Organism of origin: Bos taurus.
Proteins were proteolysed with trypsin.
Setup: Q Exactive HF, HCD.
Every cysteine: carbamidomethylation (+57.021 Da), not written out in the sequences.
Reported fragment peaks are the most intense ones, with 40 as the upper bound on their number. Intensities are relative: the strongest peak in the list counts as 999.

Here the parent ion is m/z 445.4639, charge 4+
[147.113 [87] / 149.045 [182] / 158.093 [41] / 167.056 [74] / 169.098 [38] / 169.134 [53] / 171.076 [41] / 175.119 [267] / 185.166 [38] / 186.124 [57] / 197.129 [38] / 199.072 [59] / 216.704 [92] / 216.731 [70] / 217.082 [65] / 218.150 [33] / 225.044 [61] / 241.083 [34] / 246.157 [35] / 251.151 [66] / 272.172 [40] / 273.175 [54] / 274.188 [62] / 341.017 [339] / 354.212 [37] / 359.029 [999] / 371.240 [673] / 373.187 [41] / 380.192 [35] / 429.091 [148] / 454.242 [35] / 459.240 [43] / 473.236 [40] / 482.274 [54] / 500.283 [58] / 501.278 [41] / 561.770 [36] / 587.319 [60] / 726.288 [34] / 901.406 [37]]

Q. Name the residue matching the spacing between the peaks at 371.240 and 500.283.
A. The gap comes to 129.043. The residue that fits is glutamate (E), residue mass 129.043.

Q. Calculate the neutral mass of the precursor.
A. (m/z − 1.00728) × 4 = 1777.826 Da.

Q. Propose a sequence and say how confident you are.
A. RTDKDSEISCSEPVR
Conf.: 0.99
Lower-ranked matches: nothing close

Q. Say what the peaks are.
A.
158.09  y(1)-NH3
175.12  y(1)
186.12  y(3)++
274.19  y(2)
354.21  y(3)-NH3
371.24  y(3)
373.19  b(3)
473.24  b(8)++
482.27  y(4)-H2O
500.28  y(4)
501.28  b(4)
587.32  y(5)

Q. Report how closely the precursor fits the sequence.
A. Theoretical m/z = 445.4639, thus error = 0.0 ppm.

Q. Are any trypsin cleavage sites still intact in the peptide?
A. Missed sites: 2, after R1 and K4.

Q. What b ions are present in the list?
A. b3, b4 and b8.

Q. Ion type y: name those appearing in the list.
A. y1, y2, y3, y4 and y5.